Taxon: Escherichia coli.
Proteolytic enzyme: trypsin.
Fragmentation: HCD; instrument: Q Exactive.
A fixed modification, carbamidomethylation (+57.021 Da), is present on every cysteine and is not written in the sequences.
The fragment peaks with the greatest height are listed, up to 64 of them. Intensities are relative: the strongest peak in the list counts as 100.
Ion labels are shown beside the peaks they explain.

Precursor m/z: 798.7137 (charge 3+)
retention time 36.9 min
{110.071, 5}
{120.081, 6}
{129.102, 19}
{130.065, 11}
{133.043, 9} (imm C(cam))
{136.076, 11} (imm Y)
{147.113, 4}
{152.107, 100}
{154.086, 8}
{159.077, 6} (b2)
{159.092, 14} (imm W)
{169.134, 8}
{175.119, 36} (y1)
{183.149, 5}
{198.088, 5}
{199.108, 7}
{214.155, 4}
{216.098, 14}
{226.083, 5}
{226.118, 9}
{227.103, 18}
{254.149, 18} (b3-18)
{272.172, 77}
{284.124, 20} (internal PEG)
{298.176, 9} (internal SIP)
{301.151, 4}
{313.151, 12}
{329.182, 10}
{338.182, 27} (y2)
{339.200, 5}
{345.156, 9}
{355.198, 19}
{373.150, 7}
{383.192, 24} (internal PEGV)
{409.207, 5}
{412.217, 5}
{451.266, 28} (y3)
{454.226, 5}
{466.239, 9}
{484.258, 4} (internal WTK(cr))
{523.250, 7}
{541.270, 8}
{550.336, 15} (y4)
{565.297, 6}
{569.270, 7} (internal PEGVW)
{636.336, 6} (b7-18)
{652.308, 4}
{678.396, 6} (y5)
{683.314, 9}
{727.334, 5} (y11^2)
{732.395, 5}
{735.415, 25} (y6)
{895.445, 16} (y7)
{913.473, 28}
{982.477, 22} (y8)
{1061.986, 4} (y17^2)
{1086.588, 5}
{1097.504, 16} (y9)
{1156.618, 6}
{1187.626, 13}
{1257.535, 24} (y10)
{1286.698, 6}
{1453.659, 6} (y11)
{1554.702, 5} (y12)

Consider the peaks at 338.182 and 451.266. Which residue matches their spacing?
The gap is 113.084, which matches leucine or isoleucine (L/I), residue mass 113.084.

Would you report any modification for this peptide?
Reportable modification: yes; crotonylation on K10.

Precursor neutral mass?
A neutral mass of 2393.119 Da follows from (m/z − 1.00728) × 3.

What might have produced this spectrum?
ASIPEGVWTK(cr)CDSCGQVLYR [0.99]

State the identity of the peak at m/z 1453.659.
The peak at m/z 1453.659 is y11: the last 11 residues (KCDSCGQVLYR), charge 1+.